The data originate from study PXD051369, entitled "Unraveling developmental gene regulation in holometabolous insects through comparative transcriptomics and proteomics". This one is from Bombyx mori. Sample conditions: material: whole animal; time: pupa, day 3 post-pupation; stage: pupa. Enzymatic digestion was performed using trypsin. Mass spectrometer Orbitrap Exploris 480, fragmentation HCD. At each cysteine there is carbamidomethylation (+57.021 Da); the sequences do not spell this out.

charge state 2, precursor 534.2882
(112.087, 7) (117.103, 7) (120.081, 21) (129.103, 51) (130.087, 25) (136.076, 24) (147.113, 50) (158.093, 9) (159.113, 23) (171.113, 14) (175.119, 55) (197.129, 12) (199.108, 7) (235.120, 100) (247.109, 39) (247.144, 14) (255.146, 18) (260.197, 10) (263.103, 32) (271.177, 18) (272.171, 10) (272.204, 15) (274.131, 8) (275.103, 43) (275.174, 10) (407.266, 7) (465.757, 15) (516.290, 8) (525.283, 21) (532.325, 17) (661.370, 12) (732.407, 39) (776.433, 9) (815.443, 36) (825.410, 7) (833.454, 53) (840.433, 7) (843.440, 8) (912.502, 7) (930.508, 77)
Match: HPTAEFLPR
Reliability: very strong
Elemental formula: C49H74N14O13 | Precursor error: +5.5 ppm | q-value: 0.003 | Protein: Vitellogenin domain-containing protein (A0A8R2R577) | Position in protein: 95-103 | Order not shown by the fragments: F6-L7
Peak identities: 112.087 is imm. R-NH3 | 120.081 is imm. F | 158.093 is y1-NH3 | 171.113 is internal PT-CO | 175.119 is y1 | 199.108 is internal PT | 235.120 is b2 | 255.146 is y2-NH3 | 272.171 is y2 | 465.757 is y8^2 | 525.283 is p-H2O^2 | 532.325 is y4 | 661.370 is y5 | 732.407 is y6 | 815.443 is y7-H2O | 833.454 is y7 | 912.502 is y8-H2O | 930.508 is y8